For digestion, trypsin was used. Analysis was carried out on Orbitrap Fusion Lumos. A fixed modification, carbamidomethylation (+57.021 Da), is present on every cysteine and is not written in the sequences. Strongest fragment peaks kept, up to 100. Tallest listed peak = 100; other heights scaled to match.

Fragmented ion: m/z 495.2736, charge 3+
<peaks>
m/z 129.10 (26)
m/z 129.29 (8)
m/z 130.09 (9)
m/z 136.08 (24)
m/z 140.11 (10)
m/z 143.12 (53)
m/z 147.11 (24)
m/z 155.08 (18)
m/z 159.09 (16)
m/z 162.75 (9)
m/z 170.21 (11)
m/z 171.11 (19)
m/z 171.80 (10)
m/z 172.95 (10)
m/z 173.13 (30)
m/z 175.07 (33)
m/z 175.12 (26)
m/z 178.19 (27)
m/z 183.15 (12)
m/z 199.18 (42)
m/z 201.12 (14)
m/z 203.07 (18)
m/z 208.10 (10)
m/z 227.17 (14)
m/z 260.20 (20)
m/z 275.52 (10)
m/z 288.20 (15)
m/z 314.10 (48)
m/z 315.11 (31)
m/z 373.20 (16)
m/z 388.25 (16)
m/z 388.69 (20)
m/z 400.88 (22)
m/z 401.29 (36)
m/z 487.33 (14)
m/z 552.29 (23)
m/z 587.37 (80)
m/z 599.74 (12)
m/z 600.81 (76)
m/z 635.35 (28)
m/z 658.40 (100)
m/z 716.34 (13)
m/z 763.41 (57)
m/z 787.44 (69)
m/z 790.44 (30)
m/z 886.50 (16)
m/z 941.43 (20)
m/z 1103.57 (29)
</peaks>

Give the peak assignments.
y1 +K (147.11); y2 +L (260.20); y3 +Q (388.25); y4 +V (487.33); y6 +YH (787.44); y7 +V (886.50); y9 +GC (1103.57); y9++ (552.29); y10++ +P (600.81); y10+++ (400.88); b2 +GL (171.11); y1-H2O (129.10); y1-NH3 (130.09); a2 (143.12); internal-PGC (315.11); immonium Y (136.08)

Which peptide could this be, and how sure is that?
GLLPGCVYHVQLK
Match probability: 0.99